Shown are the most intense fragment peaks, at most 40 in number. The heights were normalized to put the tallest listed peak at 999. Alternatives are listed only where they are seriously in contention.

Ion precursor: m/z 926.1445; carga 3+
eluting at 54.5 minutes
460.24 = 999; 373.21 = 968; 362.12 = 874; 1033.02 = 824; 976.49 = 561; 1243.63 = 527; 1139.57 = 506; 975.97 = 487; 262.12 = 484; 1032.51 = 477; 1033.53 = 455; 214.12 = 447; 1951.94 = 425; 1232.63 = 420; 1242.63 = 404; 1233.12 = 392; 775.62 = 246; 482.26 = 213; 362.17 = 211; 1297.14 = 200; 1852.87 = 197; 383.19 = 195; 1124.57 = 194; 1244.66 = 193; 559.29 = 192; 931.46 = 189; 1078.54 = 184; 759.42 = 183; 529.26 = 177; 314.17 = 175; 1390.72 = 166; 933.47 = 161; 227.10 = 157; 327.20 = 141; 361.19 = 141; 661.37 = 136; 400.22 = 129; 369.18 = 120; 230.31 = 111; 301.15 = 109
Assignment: AIESVNVIVGNTEDKEFGDVTVSPEK [high]
Modified residues: none
Molecular formula: C120H194N30O45
Matched intensity: 42%
Bond coverage: 8 of 25
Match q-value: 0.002
Source protein: Elongation factor 2 (efbA, P15112)
Precursor neutral mass: 2775.412 Da
Order taken from the database: A1-E3, S4-V7, V9-E16, G18-D19, V20-V22, P24-K26
Annotation:
460.24 = 999 = y4; 373.21 = 968 = y3; 362.12 = 874 = unassigned; 1033.02 = 824 = y19^2+i; 976.49 = 561 = unassigned; 1243.63 = 527 = unassigned; 1139.57 = 506 = unassigned; 975.97 = 487 = y18^2; 262.12 = 484 = unassigned; 1032.51 = 477 = y19^2; 1033.53 = 455 = unassigned; 214.12 = 447 = unassigned; 1951.94 = 425 = unassigned; 1232.63 = 420 = unassigned; 1242.63 = 404 = b24-17^2; 1233.12 = 392 = unassigned; 775.62 = 246 = unassigned; 482.26 = 213 = b5-18; 362.17 = 211 = unassigned; 1297.14 = 200 = unassigned; 1852.87 = 197 = unassigned; 383.19 = 195 = b4-18; 1124.57 = 194 = unassigned; 1244.66 = 193 = unassigned; 559.29 = 192 = unassigned; 931.46 = 189 = y9; 1078.54 = 184 = y10; 759.42 = 183 = y7; 529.26 = 177 = unassigned; 314.17 = 175 = b3; 1390.72 = 166 = unassigned; 933.47 = 161 = unassigned; 227.10 = 157 = unassigned; 327.20 = 141 = internal-NVI; 361.19 = 141 = unassigned; 661.37 = 136 = unassigned; 400.22 = 129 = internal-SVNV; 369.18 = 120 = unassigned; 230.31 = 111 = unassigned; 301.15 = 109 = internal-SVN

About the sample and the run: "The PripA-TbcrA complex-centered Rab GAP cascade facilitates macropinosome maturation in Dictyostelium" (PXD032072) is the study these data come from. Sample origin: Dictyostelium discoideum. The peptides come from proteins digested with trypsin. For these measurements the instrument was Q Exactive and fragmentation was done by HCD.